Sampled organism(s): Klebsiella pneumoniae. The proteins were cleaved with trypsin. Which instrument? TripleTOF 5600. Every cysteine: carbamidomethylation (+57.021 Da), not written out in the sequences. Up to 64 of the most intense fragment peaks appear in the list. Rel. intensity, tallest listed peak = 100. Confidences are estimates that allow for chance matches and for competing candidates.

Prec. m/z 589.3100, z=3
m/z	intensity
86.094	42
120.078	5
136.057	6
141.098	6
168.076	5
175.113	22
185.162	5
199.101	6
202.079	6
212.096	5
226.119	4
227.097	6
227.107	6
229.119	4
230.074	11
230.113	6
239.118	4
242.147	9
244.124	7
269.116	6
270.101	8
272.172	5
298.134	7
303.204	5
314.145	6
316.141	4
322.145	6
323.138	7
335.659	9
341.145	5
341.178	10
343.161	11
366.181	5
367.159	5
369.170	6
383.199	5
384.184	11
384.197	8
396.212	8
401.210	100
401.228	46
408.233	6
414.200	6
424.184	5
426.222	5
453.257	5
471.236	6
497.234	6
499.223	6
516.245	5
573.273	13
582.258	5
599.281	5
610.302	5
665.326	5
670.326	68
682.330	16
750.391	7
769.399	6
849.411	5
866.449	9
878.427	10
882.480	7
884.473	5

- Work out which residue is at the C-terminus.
  R, arginine.

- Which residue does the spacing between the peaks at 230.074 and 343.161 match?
  The spacing of 113.087 matches leucine or isoleucine (L/I), whose residue mass is 113.084.

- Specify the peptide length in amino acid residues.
  The peptide has 17 residues.

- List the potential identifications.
  #1 NDLQGATLAIVPGDPER, probability 0.99

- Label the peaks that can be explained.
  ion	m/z
y3	401.210
y4	516.245
y5	573.273
y6	670.326
y6²⁺	335.659
y7	769.399
y8	882.480
b2	230.074
b3	343.161
b6	599.281
y3-H2O	383.199
y3-NH3	384.184
y4-NH3	499.223
b6-NH3	582.258
b7-H2O	682.330
b9-H2O	866.449
a2	202.079
internal-DL	229.119
internal-GAT	230.113
internal-DLQG	414.200
Imm-L/I	86.094

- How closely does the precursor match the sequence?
  The calculated value is m/z 589.3075, and the resulting error is +4.3 ppm.

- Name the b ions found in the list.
  b2, b3 and b6.